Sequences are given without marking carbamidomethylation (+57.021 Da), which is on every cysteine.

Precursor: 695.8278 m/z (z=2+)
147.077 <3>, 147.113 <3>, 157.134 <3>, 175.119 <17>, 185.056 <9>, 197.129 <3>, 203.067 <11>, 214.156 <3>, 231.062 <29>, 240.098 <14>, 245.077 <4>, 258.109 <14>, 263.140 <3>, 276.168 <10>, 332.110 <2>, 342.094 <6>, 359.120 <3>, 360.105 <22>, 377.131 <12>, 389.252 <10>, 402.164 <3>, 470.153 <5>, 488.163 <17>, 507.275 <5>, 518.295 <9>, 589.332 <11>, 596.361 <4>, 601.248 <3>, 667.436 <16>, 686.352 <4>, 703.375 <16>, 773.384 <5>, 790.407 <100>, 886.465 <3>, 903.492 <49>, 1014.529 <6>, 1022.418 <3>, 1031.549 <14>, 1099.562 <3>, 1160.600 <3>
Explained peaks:
175.119 → y1
203.067 → a2
231.062 → b2
240.098 → int. EQ-H2O
245.077 → int. DE
258.109 → int. EQ
276.168 → y2
332.110 → a3
342.094 → b3-H2O
360.105 → b3
389.252 → y3
402.164 → int. SNAE
470.153 → b4-H2O
488.163 → b4
507.275 → y9-H2O++
518.295 → y4
589.332 → y5
601.248 → b5
686.352 → y6-NH3
703.375 → y6
773.384 → y7-NH3
790.407 → y7
886.465 → y8-NH3
903.492 → y8
1014.529 → y9-NH3
1031.549 → y9
1160.600 → y10
Rank 1: DDEQISNAEITR, probability 99%
Mods: none
Chemical formula: C55H91N17O25
Calculated mass: 1389.6372 Da
Precursor error: +2.8 ppm
Backbone bonds with an ion: 10 of 11
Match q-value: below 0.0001
Precursor neutral mass: 1389.641 Da
Order not shown by the fragments: none

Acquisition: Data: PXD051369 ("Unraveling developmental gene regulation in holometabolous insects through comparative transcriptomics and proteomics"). The sample derives from Bombyx mori. Sample conditions: material: whole animal; time: pupa, day 3 post-pupation; stage: pupa. Proteins were subjected to digestion with trypsin. Measured on Orbitrap Exploris 480 (HCD).